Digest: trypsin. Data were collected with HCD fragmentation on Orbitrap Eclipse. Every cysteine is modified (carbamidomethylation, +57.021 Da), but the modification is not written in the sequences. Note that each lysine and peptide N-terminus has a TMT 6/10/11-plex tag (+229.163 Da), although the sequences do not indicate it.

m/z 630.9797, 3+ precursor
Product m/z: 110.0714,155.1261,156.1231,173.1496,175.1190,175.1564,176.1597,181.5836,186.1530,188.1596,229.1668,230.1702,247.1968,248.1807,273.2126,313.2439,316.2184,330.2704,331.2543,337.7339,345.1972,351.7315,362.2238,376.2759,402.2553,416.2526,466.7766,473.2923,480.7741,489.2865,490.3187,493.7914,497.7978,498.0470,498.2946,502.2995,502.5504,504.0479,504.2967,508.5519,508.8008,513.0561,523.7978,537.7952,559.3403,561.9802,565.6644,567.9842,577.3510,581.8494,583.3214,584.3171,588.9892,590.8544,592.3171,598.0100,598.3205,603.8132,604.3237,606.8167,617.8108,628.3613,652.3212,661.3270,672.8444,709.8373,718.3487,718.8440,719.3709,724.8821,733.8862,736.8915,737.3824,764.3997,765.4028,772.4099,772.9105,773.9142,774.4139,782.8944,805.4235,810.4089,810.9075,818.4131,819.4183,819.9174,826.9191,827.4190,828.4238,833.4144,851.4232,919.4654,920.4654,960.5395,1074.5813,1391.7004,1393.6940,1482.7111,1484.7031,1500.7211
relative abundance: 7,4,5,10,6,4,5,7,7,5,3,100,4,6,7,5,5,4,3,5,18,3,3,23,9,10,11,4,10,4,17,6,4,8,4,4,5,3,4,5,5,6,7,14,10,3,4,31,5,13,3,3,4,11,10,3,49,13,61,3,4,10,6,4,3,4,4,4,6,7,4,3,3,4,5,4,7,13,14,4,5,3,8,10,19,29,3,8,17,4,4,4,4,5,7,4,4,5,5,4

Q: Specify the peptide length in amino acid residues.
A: The peptide is 9 residues long.

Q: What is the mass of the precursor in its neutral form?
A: A neutral mass of 1889.917 Da follows from (m/z − 1.00728) × 3.

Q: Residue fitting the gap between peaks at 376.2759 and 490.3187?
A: The match is asparagine (N): gap 114.0428, residue mass 114.0429.

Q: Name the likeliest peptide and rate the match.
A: DKEENCS[Phospho]NK - 0.99

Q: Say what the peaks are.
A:
m/z 230.17: whole tag
m/z 345.20: b1
m/z 351.73: b2++
m/z 376.28: y1
m/z 416.25: b3++
m/z 473.29: y2-NH3
m/z 480.77: b4++
m/z 490.32: y2
m/z 537.80: b5++
m/z 559.34: y3-H3PO4
m/z 598.32: prec-H3PO4+++
m/z 617.81: b6++
m/z 652.32: b7-H3PO4++
m/z 719.37: y4-H3PO4
m/z 724.88: y8-H3PO4++
m/z 833.41: y5-H3PO4
m/z 960.54: b4
m/z 1074.58: b5